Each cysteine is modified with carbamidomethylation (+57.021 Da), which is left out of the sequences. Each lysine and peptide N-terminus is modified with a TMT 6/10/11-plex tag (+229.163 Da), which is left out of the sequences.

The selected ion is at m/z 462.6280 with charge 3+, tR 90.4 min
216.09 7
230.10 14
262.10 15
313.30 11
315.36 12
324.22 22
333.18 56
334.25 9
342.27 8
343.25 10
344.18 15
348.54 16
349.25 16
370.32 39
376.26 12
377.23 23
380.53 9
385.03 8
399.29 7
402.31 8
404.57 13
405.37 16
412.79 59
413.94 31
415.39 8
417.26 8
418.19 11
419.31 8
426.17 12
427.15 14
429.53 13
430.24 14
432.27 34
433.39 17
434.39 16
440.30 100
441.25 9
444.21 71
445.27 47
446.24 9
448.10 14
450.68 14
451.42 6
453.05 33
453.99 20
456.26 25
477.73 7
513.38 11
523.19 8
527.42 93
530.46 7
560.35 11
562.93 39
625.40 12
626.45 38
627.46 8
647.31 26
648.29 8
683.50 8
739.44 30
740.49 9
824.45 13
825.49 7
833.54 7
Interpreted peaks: {"b8²⁺": 527.42, "y3": 333.18, "b5²⁺": 370.32, "b9²⁺": 562.93, "b4": 626.45, "y4": 432.27, "b5": 739.44, "y6": 647.31, "y6²⁺": 324.22, "y2": 262.10, "b3": 513.38, "y5": 560.35, "b1": 343.25, "b5 iso1": 740.49, "b4 iso1": 627.46, "y6 iso1": 648.29, "b7²⁺": 477.73}
Best candidate: IVALISQVASR
Confidence in the match: 0.99
Elemental formula: C59[13C]4H113N16[15N]O17
Theoretical neutral mass: 1384.8605 Da
Error: +1.2 ppm
Backbone bonds with an ion: 8 of 10
Protein match: Methyl-accepting chemotaxis sensory transducer (Synpcc7942_1015, Q31PH4)
Protein positions: 664-674
Protein's organism: Synechococcus elongatus
Precursor neutral mass: 1384.862 Da

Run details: Sample from Synechococcus elongatus PCC 7942 = FACHB-805. Sample conditions: strain: PCC 7942; time: dusk; extract: insoluble pellet fraction. Proteolysis: trypsin. How were the spectra acquired? On Orbitrap Fusion Lumos, using CID. Fragment m/z values are accurate only to about 0.5.